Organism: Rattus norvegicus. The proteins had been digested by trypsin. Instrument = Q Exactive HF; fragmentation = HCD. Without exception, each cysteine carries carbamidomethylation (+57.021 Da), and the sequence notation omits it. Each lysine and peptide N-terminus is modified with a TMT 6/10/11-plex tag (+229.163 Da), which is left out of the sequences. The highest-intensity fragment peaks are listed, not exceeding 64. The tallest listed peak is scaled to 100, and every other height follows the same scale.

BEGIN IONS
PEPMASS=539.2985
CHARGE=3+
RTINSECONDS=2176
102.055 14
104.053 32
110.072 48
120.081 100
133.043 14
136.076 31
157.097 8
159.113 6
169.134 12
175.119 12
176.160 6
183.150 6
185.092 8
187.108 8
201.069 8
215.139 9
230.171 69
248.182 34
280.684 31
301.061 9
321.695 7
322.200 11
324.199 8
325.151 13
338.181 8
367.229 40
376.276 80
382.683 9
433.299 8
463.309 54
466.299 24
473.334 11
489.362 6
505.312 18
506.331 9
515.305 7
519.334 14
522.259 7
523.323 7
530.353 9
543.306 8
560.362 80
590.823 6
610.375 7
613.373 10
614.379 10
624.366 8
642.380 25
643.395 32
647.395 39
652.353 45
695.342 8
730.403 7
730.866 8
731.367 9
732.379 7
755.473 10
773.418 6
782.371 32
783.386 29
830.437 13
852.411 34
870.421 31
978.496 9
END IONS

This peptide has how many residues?
11 residues long.

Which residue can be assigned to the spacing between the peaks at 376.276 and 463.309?
The observed gap, 87.033, agrees with the residue mass of serine (S), 87.032.

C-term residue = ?
The residue is lysine (K).

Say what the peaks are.
376.276 -> y1; 463.309 -> y2; 560.362 -> y3; 280.684 -> y3++; 647.395 -> y4; 324.199 -> y4++; 652.353 -> b4; 783.386 -> b5; 870.421 -> b6; 590.823 -> y9-H2O++; 852.411 -> b6-H2O; 157.097 -> internal SP-CO; 159.113 -> internal SV-CO; 185.092 -> internal SP; 187.108 -> internal SV; 104.053 -> immonium M; 120.081 -> immonium F; 230.171 -> whole tag

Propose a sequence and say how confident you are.
STSFMSVSPSK, probability 0.99

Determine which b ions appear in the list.
b4, b5 and b6.

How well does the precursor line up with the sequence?
+2.7 ppm, based on a calculated m/z of 539.2970.

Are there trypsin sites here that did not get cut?
The peptide contains none.